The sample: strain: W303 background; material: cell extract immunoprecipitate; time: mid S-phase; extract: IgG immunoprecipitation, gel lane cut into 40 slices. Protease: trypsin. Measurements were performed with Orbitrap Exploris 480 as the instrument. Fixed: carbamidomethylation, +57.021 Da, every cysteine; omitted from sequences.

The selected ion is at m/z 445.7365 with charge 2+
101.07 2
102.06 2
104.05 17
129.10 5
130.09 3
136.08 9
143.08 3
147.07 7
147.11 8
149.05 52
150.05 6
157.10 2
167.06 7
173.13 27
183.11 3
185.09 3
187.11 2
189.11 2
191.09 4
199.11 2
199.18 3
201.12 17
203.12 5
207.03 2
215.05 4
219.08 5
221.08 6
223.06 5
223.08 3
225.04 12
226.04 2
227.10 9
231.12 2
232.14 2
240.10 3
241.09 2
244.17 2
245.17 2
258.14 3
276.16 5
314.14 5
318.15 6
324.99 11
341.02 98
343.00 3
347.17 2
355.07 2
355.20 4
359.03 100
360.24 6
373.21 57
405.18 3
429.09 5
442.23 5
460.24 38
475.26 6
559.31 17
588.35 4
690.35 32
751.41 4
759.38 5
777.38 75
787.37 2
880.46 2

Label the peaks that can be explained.
777.38: y7; 373.21: y3; 460.24: y4; 690.35: y6; 173.13: a2; 201.12: b2; 559.31: y5; 104.05: immonium M; 227.10: internal PE; 147.11: y1; 318.15: internal SMV; 759.38: y7-H2O; 442.23: y4-H2O; 129.10: y1-H2O; 203.12: internal MV-CO; 219.08: internal SM; 276.16: y2; 355.20: y3-H2O; 191.09: internal SM-CO; 185.09: internal SP; 258.14: y2-H2O; 405.18: internal SMVS; 130.09: y1-NH3; 183.11: b2-H2O; 102.06: immonium E; 231.12: internal MV; 199.11: internal PE-CO; 187.11: internal VS; 157.10: internal SP-CO

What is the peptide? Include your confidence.
ISMVSPEK
Confidence: firm

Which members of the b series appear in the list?
b2.